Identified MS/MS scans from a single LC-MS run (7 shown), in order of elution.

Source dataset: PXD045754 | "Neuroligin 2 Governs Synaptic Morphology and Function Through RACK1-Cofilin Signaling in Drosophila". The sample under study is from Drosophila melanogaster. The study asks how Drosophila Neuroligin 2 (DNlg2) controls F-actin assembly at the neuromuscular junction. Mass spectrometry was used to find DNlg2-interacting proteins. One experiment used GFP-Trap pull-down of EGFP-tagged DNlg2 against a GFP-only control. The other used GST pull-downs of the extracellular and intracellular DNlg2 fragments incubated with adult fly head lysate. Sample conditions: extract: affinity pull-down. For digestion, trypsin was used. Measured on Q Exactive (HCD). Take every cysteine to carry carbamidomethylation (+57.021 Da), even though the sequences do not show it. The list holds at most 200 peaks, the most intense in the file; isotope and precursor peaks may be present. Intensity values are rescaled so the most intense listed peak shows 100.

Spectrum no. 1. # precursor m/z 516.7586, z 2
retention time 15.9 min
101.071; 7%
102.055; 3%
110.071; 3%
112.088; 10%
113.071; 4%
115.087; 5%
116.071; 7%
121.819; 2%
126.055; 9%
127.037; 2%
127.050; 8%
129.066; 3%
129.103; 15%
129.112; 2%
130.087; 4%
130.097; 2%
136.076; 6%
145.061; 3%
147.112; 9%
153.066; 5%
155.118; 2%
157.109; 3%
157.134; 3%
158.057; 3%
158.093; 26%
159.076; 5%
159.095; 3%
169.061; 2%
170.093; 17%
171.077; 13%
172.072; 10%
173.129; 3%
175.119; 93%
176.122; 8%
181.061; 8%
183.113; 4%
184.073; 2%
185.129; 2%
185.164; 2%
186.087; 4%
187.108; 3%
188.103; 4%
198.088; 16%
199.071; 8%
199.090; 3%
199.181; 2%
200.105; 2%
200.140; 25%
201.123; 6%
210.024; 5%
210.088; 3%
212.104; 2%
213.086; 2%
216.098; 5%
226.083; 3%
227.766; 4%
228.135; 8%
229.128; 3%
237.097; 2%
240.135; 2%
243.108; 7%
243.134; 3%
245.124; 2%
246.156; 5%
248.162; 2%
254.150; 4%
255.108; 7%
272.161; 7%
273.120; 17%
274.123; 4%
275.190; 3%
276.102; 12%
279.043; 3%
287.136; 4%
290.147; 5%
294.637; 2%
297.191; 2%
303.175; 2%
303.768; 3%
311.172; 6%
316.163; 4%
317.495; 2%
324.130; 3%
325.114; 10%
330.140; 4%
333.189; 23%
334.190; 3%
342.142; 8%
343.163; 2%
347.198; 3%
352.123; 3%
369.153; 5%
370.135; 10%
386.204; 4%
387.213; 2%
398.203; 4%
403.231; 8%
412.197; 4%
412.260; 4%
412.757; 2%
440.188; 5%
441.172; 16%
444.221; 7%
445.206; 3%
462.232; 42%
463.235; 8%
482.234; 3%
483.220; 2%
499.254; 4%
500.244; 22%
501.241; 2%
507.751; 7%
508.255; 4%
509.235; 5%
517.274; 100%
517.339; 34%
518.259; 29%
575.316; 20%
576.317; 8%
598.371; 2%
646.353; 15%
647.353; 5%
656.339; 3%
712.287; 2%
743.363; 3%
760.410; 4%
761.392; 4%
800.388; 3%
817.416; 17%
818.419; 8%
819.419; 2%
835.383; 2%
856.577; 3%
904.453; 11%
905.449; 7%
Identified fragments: 175.119 y_1 | 246.156 y_2 | 333.189 y_3 | 462.232 y_4 | 575.316 y_5 | 646.353 y_6 | 817.416 y_8 | 904.453 y_9 | 216.098 b_2 | 273.120 b_3 | 157.109 y_1-H2O | 158.093 y_1-NH3 | 229.128 y_2-NH3 | 316.163 y_3-NH3 | 444.221 y_4-H2O | 445.206 y_4-NH3 | 743.363 y_7-NH3 | 800.388 y_8-NH3 | 198.088 b_2-H2O | 199.071 b_2-NH3 | 255.108 b_3-H2O | 369.153 b_4-H2O | 370.135 b_4-NH3 | 440.188 b_5-H2O | 441.172 b_5-NH3 | 101.071 a_1 | 188.103 a_2 | 245.124 a_3 | 507.751 parent-H2O++ | 127.050 internal SG-H2O | 145.061 internal SG | 157.134 internal AI-CO | 159.076 internal SA | 172.072 internal GN | 185.129 internal AI | 186.087 internal NA | 243.108 internal GNA | 243.134 internal IE | 330.140 internal SGNA | 102.055 E immonium | 112.088 R-NH3 immonium | 159.095 y_1-NH3 M+1 | 176.122 y_1 M+1 | 199.090 b_2-H2O M+1 | 274.123 b_3 M+1 | 334.190 y_3 M+1 | 463.235 y_4 M+1 | 508.255 parent-H2O++ M+1 | 576.317 y_5 M+1 | 647.353 y_6 M+1 | 818.419 y_8 M+1 | 819.419 y_8 M+2 | 905.449 y_9 M+1
Best match: QSGNAIESAR
Est. probability: 99%
Intensity explained: 49%
Cleavages seen: 9 of 9

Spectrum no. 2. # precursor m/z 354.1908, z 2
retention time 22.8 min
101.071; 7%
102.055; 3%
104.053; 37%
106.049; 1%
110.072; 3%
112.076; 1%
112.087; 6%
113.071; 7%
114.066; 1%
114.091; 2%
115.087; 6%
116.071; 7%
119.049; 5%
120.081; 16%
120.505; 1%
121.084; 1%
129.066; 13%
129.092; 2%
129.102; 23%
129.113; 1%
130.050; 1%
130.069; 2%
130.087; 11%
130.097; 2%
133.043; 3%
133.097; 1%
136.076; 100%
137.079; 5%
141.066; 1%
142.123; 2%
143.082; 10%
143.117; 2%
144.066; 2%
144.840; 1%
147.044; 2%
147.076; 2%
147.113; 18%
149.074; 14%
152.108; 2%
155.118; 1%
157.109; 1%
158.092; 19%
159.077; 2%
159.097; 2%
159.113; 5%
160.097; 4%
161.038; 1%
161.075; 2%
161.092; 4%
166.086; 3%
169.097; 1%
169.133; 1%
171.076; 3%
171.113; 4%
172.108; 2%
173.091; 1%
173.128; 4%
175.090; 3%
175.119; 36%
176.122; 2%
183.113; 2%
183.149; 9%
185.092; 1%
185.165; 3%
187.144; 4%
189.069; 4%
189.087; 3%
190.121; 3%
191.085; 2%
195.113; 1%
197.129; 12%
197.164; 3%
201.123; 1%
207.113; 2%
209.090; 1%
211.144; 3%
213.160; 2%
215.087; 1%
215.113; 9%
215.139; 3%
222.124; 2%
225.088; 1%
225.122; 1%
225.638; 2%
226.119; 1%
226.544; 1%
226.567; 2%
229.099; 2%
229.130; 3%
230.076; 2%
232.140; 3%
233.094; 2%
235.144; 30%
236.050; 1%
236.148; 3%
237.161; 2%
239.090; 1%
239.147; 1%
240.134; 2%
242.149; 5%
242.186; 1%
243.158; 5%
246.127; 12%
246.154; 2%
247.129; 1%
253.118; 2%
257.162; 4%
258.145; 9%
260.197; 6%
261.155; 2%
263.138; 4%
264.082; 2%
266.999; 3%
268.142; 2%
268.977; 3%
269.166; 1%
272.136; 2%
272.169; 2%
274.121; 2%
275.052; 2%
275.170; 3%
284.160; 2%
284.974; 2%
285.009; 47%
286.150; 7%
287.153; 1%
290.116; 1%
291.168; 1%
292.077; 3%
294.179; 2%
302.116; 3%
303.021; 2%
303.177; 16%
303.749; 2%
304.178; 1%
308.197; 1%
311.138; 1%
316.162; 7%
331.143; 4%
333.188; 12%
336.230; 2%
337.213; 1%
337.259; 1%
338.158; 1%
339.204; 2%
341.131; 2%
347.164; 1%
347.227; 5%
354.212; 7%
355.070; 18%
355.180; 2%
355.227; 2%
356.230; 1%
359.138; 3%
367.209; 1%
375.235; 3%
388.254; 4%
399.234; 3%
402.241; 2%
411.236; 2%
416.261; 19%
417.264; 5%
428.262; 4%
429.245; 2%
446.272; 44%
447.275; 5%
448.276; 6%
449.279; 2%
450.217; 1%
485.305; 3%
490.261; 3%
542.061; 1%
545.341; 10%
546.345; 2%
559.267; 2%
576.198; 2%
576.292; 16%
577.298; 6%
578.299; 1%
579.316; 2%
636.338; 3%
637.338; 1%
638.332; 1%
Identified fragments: 147.113 y_1 | 260.197 y_2 | 347.227 y_3 | 448.276 y_4 | 579.316 y_5 | 636.338 y_6 | 129.066 b_2 | 129.102 y_1-H2O | 130.087 y_1-NH3 | 242.186 y_2-H2O | 101.071 a_2 | 104.053 M immonium | 449.279 y_4 M+1 | 637.338 y_6 M+1
Best match: AGMTSLK
Est. probability: 90%
Intensity explained: 14%
Cleavages seen: 6 of 6

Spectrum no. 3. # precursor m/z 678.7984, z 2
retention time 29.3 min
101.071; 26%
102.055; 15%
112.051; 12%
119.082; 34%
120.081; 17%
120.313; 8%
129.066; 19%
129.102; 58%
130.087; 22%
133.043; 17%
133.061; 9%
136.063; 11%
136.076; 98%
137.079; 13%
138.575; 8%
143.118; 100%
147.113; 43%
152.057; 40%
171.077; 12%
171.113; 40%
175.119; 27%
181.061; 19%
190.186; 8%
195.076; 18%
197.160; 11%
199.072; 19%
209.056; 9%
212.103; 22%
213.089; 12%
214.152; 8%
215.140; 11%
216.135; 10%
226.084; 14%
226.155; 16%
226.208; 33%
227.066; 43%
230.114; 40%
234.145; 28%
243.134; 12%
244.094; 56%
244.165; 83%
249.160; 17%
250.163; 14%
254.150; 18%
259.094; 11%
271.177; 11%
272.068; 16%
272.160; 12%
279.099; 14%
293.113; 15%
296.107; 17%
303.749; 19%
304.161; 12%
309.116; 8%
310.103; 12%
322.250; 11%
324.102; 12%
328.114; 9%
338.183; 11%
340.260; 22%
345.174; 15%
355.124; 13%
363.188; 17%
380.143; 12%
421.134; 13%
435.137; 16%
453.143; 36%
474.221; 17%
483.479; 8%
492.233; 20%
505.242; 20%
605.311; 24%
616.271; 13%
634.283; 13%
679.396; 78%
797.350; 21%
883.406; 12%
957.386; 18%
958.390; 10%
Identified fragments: 147.113 y_1 | 244.165 y_2 | 505.242 y_4 | 634.283 y_5 | 797.350 y_6 | 957.386 y_7 | 171.113 b_2 | 272.160 b_3 | 129.102 y_1-H2O | 130.087 y_1-NH3 | 226.155 y_2-H2O | 616.271 y_5-H2O | 254.150 b_3-H2O | 143.118 a_2 | 453.143 internal CYE | 101.071 Q immonium | 102.055 E immonium | 133.043 C(cam) immonium | 136.076 Y immonium | 137.079 Y immonium M+1 | 958.390 y_7 M+1
Best match: GLTQCYECTPK
Est. probability: 99%
Intensity explained: 40%
Cleavages seen: 8 of 10
Another precursor seems to contribute: EDQTDYLEESK, charge 2, m/z 678.80; its peaks: 234.145 y_2 | 363.188 y_3 | 492.233 y_4 | 605.311 y_5 | 883.406 y_7

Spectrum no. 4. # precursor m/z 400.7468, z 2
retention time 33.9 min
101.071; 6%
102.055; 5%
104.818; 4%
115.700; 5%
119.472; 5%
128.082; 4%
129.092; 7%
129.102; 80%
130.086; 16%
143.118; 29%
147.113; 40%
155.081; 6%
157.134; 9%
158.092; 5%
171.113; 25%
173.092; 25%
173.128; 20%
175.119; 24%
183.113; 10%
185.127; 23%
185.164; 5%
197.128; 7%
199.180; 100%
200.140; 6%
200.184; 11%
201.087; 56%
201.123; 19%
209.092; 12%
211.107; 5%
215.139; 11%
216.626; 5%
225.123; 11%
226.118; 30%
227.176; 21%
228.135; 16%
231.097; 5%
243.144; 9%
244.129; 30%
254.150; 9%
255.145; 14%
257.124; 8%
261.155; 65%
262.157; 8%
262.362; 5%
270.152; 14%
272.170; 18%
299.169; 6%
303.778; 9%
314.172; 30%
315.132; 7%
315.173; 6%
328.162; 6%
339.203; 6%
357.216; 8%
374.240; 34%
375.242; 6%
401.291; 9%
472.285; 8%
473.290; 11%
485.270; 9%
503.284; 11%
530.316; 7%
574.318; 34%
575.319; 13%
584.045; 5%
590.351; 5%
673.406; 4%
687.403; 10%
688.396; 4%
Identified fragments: 147.113 y_1 | 261.155 y_2 | 374.240 y_3 | 503.284 y_4 | 574.318 y_5 | 687.403 y_6 | 227.176 b_2 | 129.102 y_1-H2O | 130.086 y_1-NH3 | 243.144 y_2-H2O | 244.129 y_2-NH3 | 357.216 y_3-NH3 | 485.270 y_4-H2O | 199.180 a_2 | 314.172 internal LAE | 102.055 E immonium | 200.184 a_2 M+1 | 262.157 y_2 M+1 | 315.173 internal LAE M+1 | 375.242 y_3 M+1 | 575.319 y_5 M+1
Best match: LLAELNK
Est. probability: 99%
Intensity explained: 50%
Cleavages seen: 6 of 6

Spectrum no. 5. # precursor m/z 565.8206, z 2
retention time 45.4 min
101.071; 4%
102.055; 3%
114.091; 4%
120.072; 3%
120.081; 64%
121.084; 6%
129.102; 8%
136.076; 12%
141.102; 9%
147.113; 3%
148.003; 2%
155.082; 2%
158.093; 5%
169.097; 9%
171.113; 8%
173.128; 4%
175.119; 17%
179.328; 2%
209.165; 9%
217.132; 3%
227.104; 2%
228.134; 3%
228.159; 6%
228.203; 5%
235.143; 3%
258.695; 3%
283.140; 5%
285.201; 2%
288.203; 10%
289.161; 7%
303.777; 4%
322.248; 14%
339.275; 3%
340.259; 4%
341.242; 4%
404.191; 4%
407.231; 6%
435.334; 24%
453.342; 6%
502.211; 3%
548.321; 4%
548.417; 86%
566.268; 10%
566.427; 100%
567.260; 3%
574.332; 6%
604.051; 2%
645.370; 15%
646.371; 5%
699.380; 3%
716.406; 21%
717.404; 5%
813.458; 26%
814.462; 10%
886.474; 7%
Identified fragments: 175.119 y_1 | 574.332 y_5 | 645.370 y_6 | 716.406 y_7 | 813.458 y_8 | 407.231 y_8++ | 171.113 b_2 | 158.093 y_1-NH3 | 699.380 y_7-NH3 | 120.081 F immonium | 121.084 F immonium M+1 | 646.371 y_6 M+1 | 717.404 y_7 M+1 | 814.462 y_8 M+1
Best match: LGFPAANSVVR
Est. probability: 99%
Intensity explained: 33%
Cleavages seen: 6 of 10

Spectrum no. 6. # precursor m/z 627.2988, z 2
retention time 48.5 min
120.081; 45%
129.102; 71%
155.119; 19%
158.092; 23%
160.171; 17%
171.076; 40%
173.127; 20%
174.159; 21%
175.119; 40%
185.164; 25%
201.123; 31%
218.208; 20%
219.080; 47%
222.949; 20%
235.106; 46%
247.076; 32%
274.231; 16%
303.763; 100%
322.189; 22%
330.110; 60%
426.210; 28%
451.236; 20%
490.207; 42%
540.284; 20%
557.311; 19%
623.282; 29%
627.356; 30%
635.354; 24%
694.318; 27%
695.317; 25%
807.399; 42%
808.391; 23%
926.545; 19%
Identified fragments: 175.119 y_1 | 322.189 y_2 | 451.236 y_3 | 623.282 y_5 | 694.318 y_6 | 807.399 y_7 | 247.076 b_2 | 158.092 y_1-NH3 | 330.110 b_3-H2O | 219.080 a_2 | 120.081 F immonium
Best match: DMTVIAGDEFR
Est. probability: 90%
Intensity explained: 36%
Cleavages seen: 7 of 10

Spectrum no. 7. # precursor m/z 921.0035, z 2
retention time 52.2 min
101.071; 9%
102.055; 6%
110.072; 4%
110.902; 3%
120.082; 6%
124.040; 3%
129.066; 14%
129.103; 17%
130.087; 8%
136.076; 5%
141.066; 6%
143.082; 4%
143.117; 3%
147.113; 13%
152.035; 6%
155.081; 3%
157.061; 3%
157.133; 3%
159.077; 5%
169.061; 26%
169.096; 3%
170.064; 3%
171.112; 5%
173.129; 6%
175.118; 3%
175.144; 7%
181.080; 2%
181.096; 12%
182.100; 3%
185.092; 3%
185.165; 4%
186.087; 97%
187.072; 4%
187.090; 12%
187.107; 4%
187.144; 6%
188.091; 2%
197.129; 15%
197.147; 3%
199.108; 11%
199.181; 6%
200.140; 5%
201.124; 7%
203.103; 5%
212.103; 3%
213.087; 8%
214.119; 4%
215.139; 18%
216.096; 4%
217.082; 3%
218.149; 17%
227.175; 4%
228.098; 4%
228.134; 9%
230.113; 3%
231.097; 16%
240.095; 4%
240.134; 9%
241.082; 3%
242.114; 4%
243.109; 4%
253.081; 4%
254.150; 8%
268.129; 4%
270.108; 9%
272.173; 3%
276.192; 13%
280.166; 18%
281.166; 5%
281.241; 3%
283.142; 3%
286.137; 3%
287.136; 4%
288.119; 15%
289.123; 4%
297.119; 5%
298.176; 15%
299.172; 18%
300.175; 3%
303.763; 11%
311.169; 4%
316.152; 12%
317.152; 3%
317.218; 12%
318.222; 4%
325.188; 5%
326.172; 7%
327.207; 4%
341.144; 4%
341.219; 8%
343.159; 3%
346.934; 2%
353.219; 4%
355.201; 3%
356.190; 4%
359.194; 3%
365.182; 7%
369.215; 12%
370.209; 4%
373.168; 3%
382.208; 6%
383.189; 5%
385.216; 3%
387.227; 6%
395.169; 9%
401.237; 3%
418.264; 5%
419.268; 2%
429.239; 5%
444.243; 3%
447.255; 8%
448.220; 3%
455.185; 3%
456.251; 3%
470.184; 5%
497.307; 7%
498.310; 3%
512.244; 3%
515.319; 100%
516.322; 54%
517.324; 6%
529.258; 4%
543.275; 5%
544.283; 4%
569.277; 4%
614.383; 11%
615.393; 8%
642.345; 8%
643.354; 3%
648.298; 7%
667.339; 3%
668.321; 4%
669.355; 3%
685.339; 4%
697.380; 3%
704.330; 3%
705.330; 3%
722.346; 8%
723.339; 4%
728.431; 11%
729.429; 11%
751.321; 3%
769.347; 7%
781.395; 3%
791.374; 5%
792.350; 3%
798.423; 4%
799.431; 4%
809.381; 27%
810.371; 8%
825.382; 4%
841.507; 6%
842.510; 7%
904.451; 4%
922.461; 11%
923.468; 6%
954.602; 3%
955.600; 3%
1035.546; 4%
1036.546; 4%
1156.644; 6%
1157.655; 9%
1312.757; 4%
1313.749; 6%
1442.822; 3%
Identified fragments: 147.113 y_1 | 218.149 y_2 | 317.218 y_3 | 418.264 y_4 | 515.319 y_5 | 614.383 y_6 | 728.431 y_7 | 841.507 y_8 | 954.602 y_9 | 1156.644 y_11 | 1312.757 y_13 | 186.087 b_2 | 299.172 b_3 | 529.258 b_5 | 685.339 b_7 | 129.103 y_1-H2O | 130.087 y_1-NH3 | 200.140 y_2-H2O | 201.124 y_2-NH3 | 401.237 y_4-NH3 | 497.307 y_5-H2O | 169.061 b_2-NH3 | 281.166 b_3-H2O | 382.208 b_4-H2O | 383.189 b_4-NH3 | 667.339 b_7-H2O | 668.321 b_7-NH3 | 268.129 internal EGV-H2O | 270.108 internal TEG-H2O | 280.166 internal VPT-H2O | 286.137 internal EGV | 288.119 internal TEG | 298.176 internal VPT | 311.169 internal NVP | 316.152 internal SDL | 341.219 internal LIN | 373.168 internal EGVS | 101.071 Q immonium | 102.055 E immonium | 170.064 b_2-NH3 M+1 | 187.090 b_2 M+1 | 188.091 b_2 M+2 | 289.123 internal TEG M+1 | 300.175 b_3 M+1 | 317.152 internal SDL M+1 | 318.222 y_3 M+1 | 419.268 y_4 M+1 | 498.310 y_5-H2O M+1 | 516.322 y_5 M+1 | 517.324 y_5 M+2 | 955.600 y_9 M+1
Best match: GQLTEGVSDLINVPTVAK
Est. probability: 99%
Intensity explained: 49%
Cleavages seen: 13 of 17